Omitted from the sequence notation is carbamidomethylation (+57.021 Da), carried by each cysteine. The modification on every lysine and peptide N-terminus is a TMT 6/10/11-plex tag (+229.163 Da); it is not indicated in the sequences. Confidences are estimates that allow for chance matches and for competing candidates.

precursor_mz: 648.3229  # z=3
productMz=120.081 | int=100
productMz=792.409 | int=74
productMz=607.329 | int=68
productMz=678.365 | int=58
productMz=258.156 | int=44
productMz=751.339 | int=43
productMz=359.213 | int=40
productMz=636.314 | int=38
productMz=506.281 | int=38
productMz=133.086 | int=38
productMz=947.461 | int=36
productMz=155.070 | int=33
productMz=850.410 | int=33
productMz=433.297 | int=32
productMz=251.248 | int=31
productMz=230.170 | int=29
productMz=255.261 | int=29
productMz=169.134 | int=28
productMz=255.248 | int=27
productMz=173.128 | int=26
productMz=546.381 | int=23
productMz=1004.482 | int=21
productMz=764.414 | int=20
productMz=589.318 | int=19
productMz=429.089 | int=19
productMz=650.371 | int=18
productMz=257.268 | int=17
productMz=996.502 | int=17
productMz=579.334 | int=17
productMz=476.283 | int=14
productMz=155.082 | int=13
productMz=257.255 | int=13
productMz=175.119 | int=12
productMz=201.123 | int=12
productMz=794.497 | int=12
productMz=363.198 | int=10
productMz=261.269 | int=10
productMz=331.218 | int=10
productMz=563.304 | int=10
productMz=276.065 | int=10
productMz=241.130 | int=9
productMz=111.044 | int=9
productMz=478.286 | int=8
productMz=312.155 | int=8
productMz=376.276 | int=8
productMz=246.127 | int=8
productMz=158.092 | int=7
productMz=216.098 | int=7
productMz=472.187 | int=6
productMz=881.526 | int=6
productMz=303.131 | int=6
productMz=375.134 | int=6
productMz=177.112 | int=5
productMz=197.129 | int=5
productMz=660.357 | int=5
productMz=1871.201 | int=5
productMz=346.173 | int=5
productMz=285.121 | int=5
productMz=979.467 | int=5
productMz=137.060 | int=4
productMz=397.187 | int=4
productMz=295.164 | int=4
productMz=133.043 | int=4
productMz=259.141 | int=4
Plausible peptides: {"EFTANFGPVDCLSTR": "almost certain, 99%"}
Elemental formula: C82[13C]4H132N21[15N]O27S | Intensity explained: 71% | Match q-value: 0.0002 | From protein: Pyruvate carboxylase (A0A3Q2FYH2) | Stretches of unproven order: S13-T14
Marked peaks: y1 at 175.12, y3 at 363.20, y4 at 476.28, y5 at 636.31, y6 at 751.34, y7 at 850.41, y8 at 947.46, y9 at 1004.48, b1 at 359.21, b2 at 506.28, b3 at 607.33, b4 at 678.37, b5 at 792.41, b7 at 996.50, y1-NH3 at 158.09, y2-H2O at 258.16, y2-NH3 at 259.14, y3-NH3 at 346.17, b3-H2O at 589.32, b4-H2O at 660.36, b7-NH3 at 979.47, a1 at 331.22, a2 at 478.29, a3 at 579.33, a4 at 650.37, a5 at 764.41, int. GP at 155.08, int. PV-CO at 169.13, int. LS-CO at 173.13, int. PV at 197.13, int. LS at 201.12, int. DC at 276.07, int. PVD at 312.16, int. VDC at 375.13, int. PVDC at 472.19, Imm-F at 120.08, Imm-C(cam) at 133.04, tag ion at 230.17

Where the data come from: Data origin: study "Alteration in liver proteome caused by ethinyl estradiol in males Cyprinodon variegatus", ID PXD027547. Sample from Cyprinodon variegatus. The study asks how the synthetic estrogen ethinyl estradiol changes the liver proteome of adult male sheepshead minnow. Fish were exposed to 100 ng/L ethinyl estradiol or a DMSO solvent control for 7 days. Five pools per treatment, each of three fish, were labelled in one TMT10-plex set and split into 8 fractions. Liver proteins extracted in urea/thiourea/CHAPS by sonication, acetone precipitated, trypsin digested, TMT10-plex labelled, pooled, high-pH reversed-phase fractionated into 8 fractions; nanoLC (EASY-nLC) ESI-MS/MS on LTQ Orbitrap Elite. Proteolysis was carried out with trypsin. Instrument of acquisition: LTQ Orbitrap Elite.